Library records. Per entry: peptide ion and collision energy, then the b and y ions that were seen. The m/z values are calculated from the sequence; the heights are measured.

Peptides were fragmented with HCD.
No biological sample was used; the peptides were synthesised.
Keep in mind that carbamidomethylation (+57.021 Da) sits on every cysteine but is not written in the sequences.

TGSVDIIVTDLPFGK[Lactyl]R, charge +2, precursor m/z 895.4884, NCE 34
  mz 1104.60 abund 100 [y9+]
  mz 789.46 abund 97 [y6+]
  mz 1217.69 abund 77 [y10+]
  mz 1005.54 abund 65 [y8+]
  mz 676.38 abund 52 [y5+]
  mz 460.20 abund 37 [b5+]
  mz 175.12 abund 30 [y1+]
  mz 904.49 abund 28 [y7+]
  mz 1445.80 abund 28 [y12+]
  mz 573.29 abund 18 [b6+]
  mz 1330.77 abund 18 [y11+]
  mz 246.11 abund 16 [b3+]
  mz 159.08 abund 11 [b2+]
  mz 432.26 abund 7 [y3+]
  mz 686.37 abund 6 [b7+]
  mz 345.18 abund 5 [b4+]
  mz 1544.87 abund 3 [y13+]
  mz 375.24 abund 2 [y2+]

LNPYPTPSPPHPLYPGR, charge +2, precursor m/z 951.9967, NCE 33
  mz 1415.74 abund 100 [y13+]
  mz 228.13 abund 55 [b2+]
  mz 1217.64 abund 51 [y11+]
  mz 517.28 abund 32 [y9++]
  mz 1033.56 abund 30 [y9+]
  mz 702.39 abund 30 [y6+]
  mz 329.19 abund 28 [y3+]
  mz 609.32 abund 22 [y11++]
  mz 708.38 abund 18 [y13++]
  mz 325.19 abund 14 [b3+]
  mz 936.51 abund 11 [y8+]
  mz 838.43 abund 10 [y15++]
  mz 1318.69 abund 9 [y12+]
  mz 789.91 abund 8 [y14++]
  mz 492.26 abund 8 [y4+]
  mz 839.45 abund 8 [y7+]
  mz 1120.59 abund 7 [y10+]
  mz 175.12 abund 6 [y1+]
  mz 1578.81 abund 5 [y14+]
  mz 488.25 abund 5 [b4+]
  mz 1675.86 abund 5 [y15+]
  mz 1201.60 abund 5 [b11+]
  mz 659.85 abund 4 [y12++]
  mz 686.35 abund 3 [b6+]
  mz 605.34 abund 3 [y5+]
  mz 895.45 abund 2 [y16++]
  mz 560.80 abund 2 [y10++]
  mz 1574.80 abund 2 [b14+]

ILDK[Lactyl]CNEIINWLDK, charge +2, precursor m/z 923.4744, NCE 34
  mz 675.35 abund 100 [y5+]
  mz 262.14 abund 94 [y2+]
  mz 375.22 abund 70 [y3+]
  mz 788.43 abund 67 [y6+]
  mz 561.30 abund 61 [y4+]
  mz 227.18 abund 42 [b2+]
  mz 1144.60 abund 41 [y9+]
  mz 901.51 abund 36 [y7+]
  mz 147.11 abund 27 [y1+]
  mz 342.20 abund 24 [b3+]
  mz 1030.56 abund 20 [y8+]
  mz 542.32 abund 13 [b4+]

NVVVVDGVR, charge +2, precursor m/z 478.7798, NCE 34
  mz 743.44 abund 100 [y7+]
  mz 644.37 abund 60 [y6+]
  mz 331.21 abund 60 [y3+]
  mz 214.12 abund 44 [b2+]
  mz 545.30 abund 30 [y5+]
  mz 313.19 abund 18 [b3+]
  mz 175.12 abund 13 [y1+]
  mz 446.24 abund 7 [y4+]
  mz 412.26 abund 1 [b4+]
  mz 842.51 abund 1 [y8+]

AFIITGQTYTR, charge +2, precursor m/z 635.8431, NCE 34
  mz 826.41 abund 100 [y7+]
  mz 939.49 abund 74 [y8+]
  mz 219.11 abund 61 [b2+]
  mz 725.36 abund 43 [y6+]
  mz 332.20 abund 26 [b3+]
  mz 1052.57 abund 24 [y9+]
  mz 175.12 abund 16 [y1+]
  mz 540.28 abund 7 [y4+]
  mz 668.34 abund 6 [y5+]
  mz 439.23 abund 3 [y3+]
  mz 276.17 abund 3 [y2+]
  mz 445.28 abund 2 [b4+]
  mz 546.33 abund 1 [b5+]
  mz 413.71 abund 1 [y7++]

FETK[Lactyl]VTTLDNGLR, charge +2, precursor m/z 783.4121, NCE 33
  mz 889.47 abund 100 [y8+]
  mz 988.54 abund 67 [y9+]
  mz 459.27 abund 26 [y4+]
  mz 1289.71 abund 22 [y11+]
  mz 277.12 abund 21 [b2+]
  mz 788.43 abund 19 [y7+]
  mz 1188.66 abund 16 [y10+]
  mz 574.29 abund 14 [y5+]
  mz 175.12 abund 14 [y1+]
  mz 687.38 abund 10 [y6+]
  mz 378.17 abund 4 [b3+]
  mz 578.28 abund 4 [b4+]
  mz 345.22 abund 3 [y3+]
  mz 677.35 abund 2 [b5+]
  mz 778.40 abund 1 [b6+]
  mz 288.20 abund 1 [y2+]

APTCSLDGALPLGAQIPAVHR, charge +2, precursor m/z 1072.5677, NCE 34
  mz 1158.67 abund 100 [y11+]
  mz 175.12 abund 61 [y1+]
  mz 579.34 abund 46 [y5+]
  mz 270.14 abund 23 [b3+]
  mz 948.54 abund 18 [y9+]
  mz 1399.82 abund 18 [y14+]
  mz 169.10 abund 17 [b2+]
  mz 1271.76 abund 13 [y12+]
  mz 1514.84 abund 13 [y15+]
  mz 312.18 abund 7 [y2+]

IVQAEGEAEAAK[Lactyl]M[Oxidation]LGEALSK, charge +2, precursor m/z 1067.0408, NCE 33
  mz 341.22 abund 100 [b3+]
  mz 604.33 abund 66 [y6+]
  mz 717.41 abund 60 [y7+]
  mz 234.14 abund 56 [y2+]
  mz 213.16 abund 54 [b2+]
  mz 1135.60 abund 48 [y10+]
  mz 418.27 abund 46 [y4+]
  mz 1064.57 abund 44 [y9+]
  mz 1335.68 abund 42 [y12+]
  mz 347.23 abund 40 [y3+]
  mz 147.11 abund 37 [y1+]
  mz 864.45 abund 37 [y8+]
  mz 1406.72 abund 36 [y13+]
  mz 412.26 abund 36 [b4+]
  mz 1592.78 abund 33 [y15+]
  mz 1206.64 abund 28 [y11+]
  mz 547.31 abund 18 [y5+]
  mz 927.44 abund 15 [b9+]
  mz 727.36 abund 12 [b7+]

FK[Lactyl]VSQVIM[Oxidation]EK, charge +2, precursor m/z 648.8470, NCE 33
  mz 348.19 abund 100 [b2+]
  mz 949.50 abund 70 [y8+]
  mz 850.43 abund 55 [y7+]
  mz 147.11 abund 50 [y1+]
  mz 423.19 abund 34 [y3+]
  mz 447.26 abund 23 [b3+]
  mz 536.27 abund 18 [y4+]
  mz 635.34 abund 9 [y5+]
  mz 662.35 abund 9 [b5+]
  mz 1149.62 abund 8 [y9+]
  mz 276.16 abund 6 [y2+]

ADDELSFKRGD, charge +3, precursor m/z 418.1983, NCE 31
  mz 709.36 abund 100 [y6+]
  mz 591.28 abund 77 [y10++]
  mz 533.76 abund 62 [y9++]
  mz 411.73 abund 40 [y7++]
  mz 622.33 abund 34 [y5+]
  mz 476.25 abund 33 [y8++]
  mz 822.45 abund 32 [y7+]
  mz 355.19 abund 23 [y6++]
  mz 475.26 abund 23 [y4+]
  mz 187.07 abund 18 [b2+]
  mz 347.17 abund 13 [y3+]
  mz 311.67 abund 5 [y5++]
  mz 951.49 abund 5 [y8+]
  mz 302.10 abund 2 [b3+]

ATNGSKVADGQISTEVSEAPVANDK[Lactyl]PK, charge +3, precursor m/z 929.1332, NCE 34
  mz 244.17 abund 100 [y2+]
  mz 1271.62 abund 40 [b25++]
  mz 147.11 abund 17 [y1+]
  mz 1114.05 abund 7 [b23++]
  mz 1114.06 abund 7 [y21++]
  mz 923.44 abund 3 [b19++]
  mz 822.41 abund 3 [y15++]
  mz 1064.52 abund 2 [y20++]
  mz 559.31 abund 2 [y4+]
  mz 1178.11 abund 2 [y22++]
  mz 901.44 abund 2 [b10+]
  mz 173.09 abund 2 [b2+]

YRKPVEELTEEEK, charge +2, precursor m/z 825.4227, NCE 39
  mz 147.11 abund 100 [y1+]
  mz 902.47 abund 74 [b7+]
  mz 773.43 abund 65 [b6+]
  mz 276.16 abund 63 [y2+]
  mz 1245.65 abund 51 [b10+]
  mz 448.27 abund 47 [b3+]
  mz 451.74 abund 41 [b7++]
  mz 320.17 abund 37 [b2+]
  mz 1374.69 abund 35 [b11+]
  mz 635.29 abund 25 [y5+]
  mz 1015.56 abund 23 [b8+]
  mz 405.20 abund 21 [y3+]
  mz 534.24 abund 20 [y4+]
  mz 623.33 abund 20 [b10++]
  mz 644.39 abund 20 [b5+]
  mz 1116.60 abund 19 [b9+]
  mz 508.28 abund 17 [b8++]
  mz 1202.58 abund 14 [y10+]
  mz 752.37 abund 12 [b12++]
  mz 545.32 abund 11 [b4+]

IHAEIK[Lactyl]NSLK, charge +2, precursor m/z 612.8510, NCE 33
  mz 251.15 abund 100 [b2+]
  mz 974.55 abund 84 [y8+]
  mz 556.31 abund 78 [y9++]
  mz 903.51 abund 27 [y7+]
  mz 322.19 abund 15 [b3+]
  mz 774.47 abund 14 [y6+]
  mz 147.11 abund 13 [y1+]
  mz 661.39 abund 12 [y5+]
  mz 461.27 abund 10 [y4+]
  mz 451.23 abund 8 [b4+]
  mz 347.23 abund 7 [y3+]
  mz 965.51 abund 5 [b8+]
  mz 260.20 abund 4 [y2+]
  mz 1111.61 abund 4 [y9+]
  mz 564.31 abund 4 [b5+]
  mz 483.26 abund 4 [b8++]
  mz 764.43 abund 4 [b6+]
  mz 878.47 abund 2 [b7+]
  mz 382.72 abund 2 [b6++]
  mz 331.20 abund 1 [y5++]
  mz 439.74 abund 1 [b7++]
  mz 1078.59 abund 1 [b9+]